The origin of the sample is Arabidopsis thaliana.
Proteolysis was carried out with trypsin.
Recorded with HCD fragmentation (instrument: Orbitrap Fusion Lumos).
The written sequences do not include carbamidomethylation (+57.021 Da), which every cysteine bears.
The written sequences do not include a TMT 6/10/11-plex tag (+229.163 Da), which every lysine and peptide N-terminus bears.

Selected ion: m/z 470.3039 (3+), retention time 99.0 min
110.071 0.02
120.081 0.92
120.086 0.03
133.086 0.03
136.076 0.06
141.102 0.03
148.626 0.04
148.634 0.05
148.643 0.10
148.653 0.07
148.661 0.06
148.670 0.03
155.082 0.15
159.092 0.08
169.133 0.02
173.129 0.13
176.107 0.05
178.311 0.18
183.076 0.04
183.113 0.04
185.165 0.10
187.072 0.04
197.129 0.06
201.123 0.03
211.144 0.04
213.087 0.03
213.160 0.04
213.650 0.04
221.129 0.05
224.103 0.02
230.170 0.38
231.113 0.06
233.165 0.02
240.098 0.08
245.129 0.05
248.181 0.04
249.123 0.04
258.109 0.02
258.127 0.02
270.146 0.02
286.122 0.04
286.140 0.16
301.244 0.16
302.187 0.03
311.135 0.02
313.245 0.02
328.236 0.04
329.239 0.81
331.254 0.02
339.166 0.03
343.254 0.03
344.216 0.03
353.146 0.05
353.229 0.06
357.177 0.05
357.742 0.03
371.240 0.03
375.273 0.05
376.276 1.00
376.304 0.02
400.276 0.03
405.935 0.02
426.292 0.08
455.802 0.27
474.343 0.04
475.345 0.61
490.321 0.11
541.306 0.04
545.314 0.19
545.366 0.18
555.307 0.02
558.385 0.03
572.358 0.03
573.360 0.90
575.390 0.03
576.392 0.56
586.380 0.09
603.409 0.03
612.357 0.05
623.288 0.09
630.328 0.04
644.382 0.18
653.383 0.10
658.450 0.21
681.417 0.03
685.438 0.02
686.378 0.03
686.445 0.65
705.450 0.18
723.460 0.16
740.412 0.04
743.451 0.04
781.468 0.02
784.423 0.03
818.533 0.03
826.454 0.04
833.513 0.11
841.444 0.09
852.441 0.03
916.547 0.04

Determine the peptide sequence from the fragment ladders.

Precursor: m/z 470.3039; charge: 3+; neutral mass: 1407.890 Da.

y series, C-terminal residue first, counted from water plus a proton (19.018):
y1 376.276: +357.258 = K(+229.16)
y2 475.345: +99.069 = V
y3 576.392: +101.047 = T
y4 723.460: +147.068 = F
From the last y ion to the intact peptide (MH+): 685.44 = a stretch that the mass alone does not identify

b series, N-terminal end first, starting from the mass of a proton (1.007):
b1 329.239: +328.232 = V with the terminal +229.16
b2 426.292: +97.053 = P
b3 573.360: +147.068 = F
b4 686.445: +113.085 = L/I
b5 833.513: +147.068 = F
Step from the last b ion to MH+ less water: 557.37 = a stretch that the mass alone does not identify

So the match is VPFLFTVK, and its mass works out to 1407.890 Da. The mass differences alone cannot distinguish L from I.

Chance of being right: 0.99
Peaks accounted for: {"120.081": "F immonium", "173.129": "internal TV-CO", "183.113": "internal TV-H2O", "201.123": "internal TV", "221.129": "internal FT-CO", "230.170": "whole tag", "231.113": "internal FT-H2O", "245.129": "internal PF", "249.123": "internal FT", "301.244": "a1+", "329.239": "b1+", "353.229": "y4-H2O++", "376.276": "y1+", "426.292": "b2+", "475.345": "y2+", "545.366": "a3+", "558.385": "y3-H2O+", "573.360": "b3+", "576.392": "y3+", "658.450": "a4+", "686.445": "b4+", "705.450": "y4-H2O+", "723.460": "y4+", "818.533": "y5-H2O+", "833.513": "b5+", "916.547": "b6-H2O+"}